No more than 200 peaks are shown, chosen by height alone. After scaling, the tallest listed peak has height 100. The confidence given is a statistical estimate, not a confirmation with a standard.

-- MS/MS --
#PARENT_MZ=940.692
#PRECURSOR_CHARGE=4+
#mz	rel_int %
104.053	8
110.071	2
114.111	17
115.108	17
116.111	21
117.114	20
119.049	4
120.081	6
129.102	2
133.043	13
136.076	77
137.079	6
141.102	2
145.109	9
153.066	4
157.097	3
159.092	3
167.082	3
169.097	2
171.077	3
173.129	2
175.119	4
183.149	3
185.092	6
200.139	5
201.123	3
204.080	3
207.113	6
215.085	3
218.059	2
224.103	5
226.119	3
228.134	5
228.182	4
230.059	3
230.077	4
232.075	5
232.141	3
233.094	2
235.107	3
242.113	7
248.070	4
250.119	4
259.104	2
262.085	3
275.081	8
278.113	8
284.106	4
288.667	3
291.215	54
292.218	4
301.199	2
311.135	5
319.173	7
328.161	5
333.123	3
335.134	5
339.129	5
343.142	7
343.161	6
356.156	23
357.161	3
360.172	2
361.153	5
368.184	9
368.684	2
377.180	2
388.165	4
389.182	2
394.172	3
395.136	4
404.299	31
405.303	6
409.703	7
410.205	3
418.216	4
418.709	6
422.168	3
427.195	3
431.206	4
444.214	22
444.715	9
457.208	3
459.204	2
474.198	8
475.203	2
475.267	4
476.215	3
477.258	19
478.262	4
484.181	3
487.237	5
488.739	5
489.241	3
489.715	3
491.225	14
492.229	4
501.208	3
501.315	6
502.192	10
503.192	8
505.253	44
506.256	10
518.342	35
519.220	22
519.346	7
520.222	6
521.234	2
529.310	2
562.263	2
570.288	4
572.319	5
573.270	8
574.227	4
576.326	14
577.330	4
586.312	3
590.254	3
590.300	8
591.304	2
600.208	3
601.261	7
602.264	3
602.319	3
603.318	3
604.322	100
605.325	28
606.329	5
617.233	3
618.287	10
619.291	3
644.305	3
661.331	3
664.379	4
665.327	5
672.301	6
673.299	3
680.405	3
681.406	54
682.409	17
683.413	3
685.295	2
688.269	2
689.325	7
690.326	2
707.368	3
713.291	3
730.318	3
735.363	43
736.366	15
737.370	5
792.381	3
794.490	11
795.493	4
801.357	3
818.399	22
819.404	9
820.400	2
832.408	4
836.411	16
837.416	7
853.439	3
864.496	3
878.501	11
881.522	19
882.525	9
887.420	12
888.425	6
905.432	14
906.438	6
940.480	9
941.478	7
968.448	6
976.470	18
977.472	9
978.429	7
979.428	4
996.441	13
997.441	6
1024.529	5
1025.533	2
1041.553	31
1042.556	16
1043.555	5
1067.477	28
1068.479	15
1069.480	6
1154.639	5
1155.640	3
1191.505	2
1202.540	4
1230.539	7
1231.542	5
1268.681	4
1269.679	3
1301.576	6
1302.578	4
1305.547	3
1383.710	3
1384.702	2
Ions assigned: b4 (604.32) | immonium Y (136.08) | y4 (681.41) | y1 (291.22) | b3 (505.25) | b5 (735.36) | y3 (518.34) | y2 (404.30) | y7 (1041.55) | b8 (1067.48) | b4 iso1 (605.33) | int(PSGN) (356.16) | b6-H2O (818.40) | int(PSGNY) (519.22) | tag reporter (116.11) | tag reporter (117.11) | y6 (881.52) | a3 (477.26) | tag reporter (115.11) | y4 iso1 (682.41) | tag reporter (114.11) | y7 iso1 (1042.56) | b6 (836.41) | b5 iso1 (736.37) | b8 iso1 (1068.48) | a4 (576.33) | b7 (996.44) | immonium C(cam) (133.04) | y5 (794.49) | int(PSGNYV) (618.29) | b3 iso1 (506.26) | whole tag (145.11) | y6 iso1 (882.53) | b6-H2O iso1 (819.40) | int(C[+57.0215]GG) (275.08) | int(DNIC[+57.0215]) (503.19) | immonium M (104.05) | int(NY) (278.11) | int(PSG) (242.11) | b7-H2O (978.43) | b9 (1230.54) | b2 (319.17) | y3 iso1 (519.35) | b6 iso1 (837.42) | int(IC[+57.0215]S-H2O) (343.14) | b7 iso1 (997.44) | b10 (1301.58) | int(AY-CO) (207.11) | b8 iso2 (1069.48) | immonium Y iso1 (137.08) | int(LDN) (343.16) | y3-NH3 (501.32) | int(PSGNY) iso1 (520.22) | int(PS) (185.09) | y2 iso1 (405.30) | a7 (968.45) | int(PSG-H2O) (224.10) | int(GNY) (335.13) | int(C[+57.0215]A) (232.08) | b9 iso1 (1231.54) | b5 iso2 (737.37) | int(NI-CO) (200.14) | b4 iso2 (606.33) | int(IC[+57.0215]S) (361.15) | y7-NH3 (1024.53) | int(NI) (228.13) | y7 iso2 (1043.56) | y8 (1154.64) | y1 iso1 (292.22) | y5 iso1 (795.49) | y4-NH3 (664.38) | a4 iso1 (577.33) | y9 (1268.68) | a9 (1202.54) | int(DN) (230.08) | b10 iso1 (1302.58) | a3 iso1 (478.26) | int(NY-CO) (250.12) | int(C[+57.0215]S) (248.07) | int(C[+57.0215]AY) (395.14) | b7-H2O iso1 (979.43) | int(NIC[+57.0215]) (388.17) | b1 (232.14) | int(SGNY) (422.17) | int(C[+57.0215]S-H2O) (230.06) | a5 (707.37) | int(AY) (235.11) | int(PS-CO) (157.10) | int(MT-H2O) (215.09) | y9 iso1 (1269.68) | int(PSGNYV) iso1 (619.29) | y8 iso1 (1155.64) | int(C[+57.0215]A-CO) (204.08) | int(TC[+57.0215]A) (333.12) | int(SI) (201.12) | int(PSGN) iso1 (357.16) | y10 (1383.71) | immonium W (159.09) | int(PS-H2O) (167.08) | b4-H2O (586.31) | y4 iso2 (683.41) | int(TC[+57.0215]) (262.09) | y6-NH3 (864.50) | y10 iso1 (1384.70) | int(MT) (233.09) | int(SGN) (259.10) | int(SI-CO) (173.13) | b6-H2O iso2 (820.40) | int(C[+57.0215]G) (218.06) | y7-NH3 iso1 (1025.53) | int(AP) (169.10) | int(AP-CO) (141.10) | int(NYV) (377.18)
Rank 1: [+144.1021]-SSWVMTC[+57.0215]AYAPSGNYVAC[+57.0215]GGLDNIC[+57.0215]SIYNLK[+144.1021]
Confidence in the match: 0.99
Modifications: an iTRAQ 4-plex tag on the N-terminus, carbamidomethylation on C7, carbamidomethylation on C18, carbamidomethylation on C25 and an iTRAQ 4-plex tag on K31
Backbone bonds with an ion: 20 of 30
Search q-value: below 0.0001
Measured neutral mass: 3758.739 Da
Order not fixed by the main ion series: P11-L21

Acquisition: The sample originates from Mus musculus. Sample details: material: sperm; itraq mix: Cmtm4 knockout and wild type. The peptides come from proteins digested with trypsin. Tandem mass spectra were obtained on Q Exactive.